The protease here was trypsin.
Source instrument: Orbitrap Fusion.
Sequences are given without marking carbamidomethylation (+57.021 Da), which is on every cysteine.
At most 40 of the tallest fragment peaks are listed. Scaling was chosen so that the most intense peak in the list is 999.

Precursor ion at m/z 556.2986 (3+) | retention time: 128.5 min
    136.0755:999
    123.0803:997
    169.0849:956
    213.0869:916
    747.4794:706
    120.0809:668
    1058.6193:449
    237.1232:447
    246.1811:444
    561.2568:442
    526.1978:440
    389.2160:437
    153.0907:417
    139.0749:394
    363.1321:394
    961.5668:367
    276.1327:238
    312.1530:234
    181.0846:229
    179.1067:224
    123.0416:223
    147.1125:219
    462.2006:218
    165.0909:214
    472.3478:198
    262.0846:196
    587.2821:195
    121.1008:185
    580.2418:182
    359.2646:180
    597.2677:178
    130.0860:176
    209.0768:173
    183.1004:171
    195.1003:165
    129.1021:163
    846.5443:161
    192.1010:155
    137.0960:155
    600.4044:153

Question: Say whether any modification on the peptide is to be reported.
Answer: No, none to report.

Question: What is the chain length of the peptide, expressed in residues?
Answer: 15 residues in total.

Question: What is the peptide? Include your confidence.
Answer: YTGGMVPDVFQIIVK
Confidence: very strong

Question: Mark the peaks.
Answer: 147.1125 y1 | 246.1811 y2 | 359.2646 y3 | 472.3478 y4 | 600.4044 y5 | 747.4794 y6 | 846.5443 y7 | 961.5668 y8 | 1058.6193 y9 | 129.1021 y1-H2O | 130.0860 y1-NH3 | 237.1232 a2 | 312.1530 internal VPD | 389.2160 internal FQI | 587.2821 internal PDVFQ | 120.0809 Imm-F | 136.0755 Imm-Y

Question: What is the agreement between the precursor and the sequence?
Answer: The error is -3.6 ppm relative to the theoretical m/z of 556.3006.

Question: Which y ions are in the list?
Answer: y1, y2, y3, y4, y5, y6, y7, y8 and y9.

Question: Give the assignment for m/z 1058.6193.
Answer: The signal at m/z 1058.6193 corresponds to y9, namely the last 9 residues (PDVFQIIVK), charge 1+.